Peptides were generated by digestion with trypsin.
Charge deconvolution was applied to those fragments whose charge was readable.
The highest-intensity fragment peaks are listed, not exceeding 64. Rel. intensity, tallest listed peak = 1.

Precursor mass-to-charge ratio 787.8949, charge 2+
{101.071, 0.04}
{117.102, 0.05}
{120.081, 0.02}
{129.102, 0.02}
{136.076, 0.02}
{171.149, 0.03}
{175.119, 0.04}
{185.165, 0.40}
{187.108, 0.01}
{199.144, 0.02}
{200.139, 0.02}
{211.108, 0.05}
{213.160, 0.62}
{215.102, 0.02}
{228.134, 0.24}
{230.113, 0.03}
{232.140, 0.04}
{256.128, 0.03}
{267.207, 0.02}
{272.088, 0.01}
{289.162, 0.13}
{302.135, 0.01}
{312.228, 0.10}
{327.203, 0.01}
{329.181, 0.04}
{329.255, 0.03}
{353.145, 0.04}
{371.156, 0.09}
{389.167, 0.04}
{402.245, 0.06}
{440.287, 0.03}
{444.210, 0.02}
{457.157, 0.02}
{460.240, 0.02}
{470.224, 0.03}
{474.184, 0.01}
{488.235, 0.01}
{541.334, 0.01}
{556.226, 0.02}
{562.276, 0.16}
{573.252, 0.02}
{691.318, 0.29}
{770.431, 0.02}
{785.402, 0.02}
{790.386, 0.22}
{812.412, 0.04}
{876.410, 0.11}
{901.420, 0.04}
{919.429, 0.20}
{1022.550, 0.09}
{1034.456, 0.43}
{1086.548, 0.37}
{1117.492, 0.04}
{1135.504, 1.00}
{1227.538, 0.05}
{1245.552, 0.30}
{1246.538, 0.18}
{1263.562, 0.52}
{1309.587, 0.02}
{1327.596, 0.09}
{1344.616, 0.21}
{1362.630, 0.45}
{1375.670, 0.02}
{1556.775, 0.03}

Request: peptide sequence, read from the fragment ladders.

The precursor sits at m/z 787.8949 with charge 2+, so the neutral mass is 1573.775 Da.

For the y series, read from the C-terminus and start from water plus a proton (19.018):
y1 175.119: +156.101 = R
y2 232.140: +57.021 = G
y3 289.162: +57.022 = G
y4 402.245: +113.083 = L/I
y5 562.276: +160.031 = C(+57.02)
y6 691.318: +129.042 = E
y7 790.386: +99.068 = V
y8 919.429: +129.043 = E
y9 1034.456: +115.027 = D
y10 1135.504: +101.048 = T
y11 1263.562: +128.058 = Q
y12 1362.630: +99.068 = V
From the last y ion to the intact peptide (MH+): 212.15 = a gap that fits L/I + V (order open)

Beginning at a proton (1.007), read the b ions from the N-terminus:
b2 213.160: +212.153 = a gap that fits L/I + V (order open)
b3 312.228: +99.068 = V
b4 440.287: +128.059 = Q
b5 541.334: +101.047 = T
b7 785.402: +244.068 = a gap that fits D + E (order open)

Combined: <gap 212.153>VQTDEVEC[Carbamidomethyl]LGGR. These steps give only the mass of each gap. Any L could be I.

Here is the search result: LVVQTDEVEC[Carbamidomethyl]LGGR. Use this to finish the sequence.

LV weighs 212.152, for the gap of 212.153.
The peptide's calculated mass is 1573.777 Da.

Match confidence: high, 99%
Identified fragments: 175.119 y1, 232.140 y2, 289.162 y3, 402.245 y4, 562.276 y5, 691.318 y6, 790.386 y7, 919.429 y8, 1034.456 y9, 1135.504 y10, 1263.562 y11, 1362.630 y12, 213.160 b2, 312.228 b3, 440.287 b4, 541.334 b5, 785.402 b7, 901.420 y8-H2O, 1117.492 y10-H2O, 1245.552 y11-H2O, 1246.538 y11-NH3, 1344.616 y12-H2O, 185.165 a2, 171.149 internal VV-CO, 199.144 internal VV, 200.139 internal VQ-CO, 228.134 internal VQ, 230.113 internal QT, 327.203 internal VVQ, 329.181 internal VQT, 444.210 internal VQTD, 474.184 internal QTDE, 101.071 immonium Q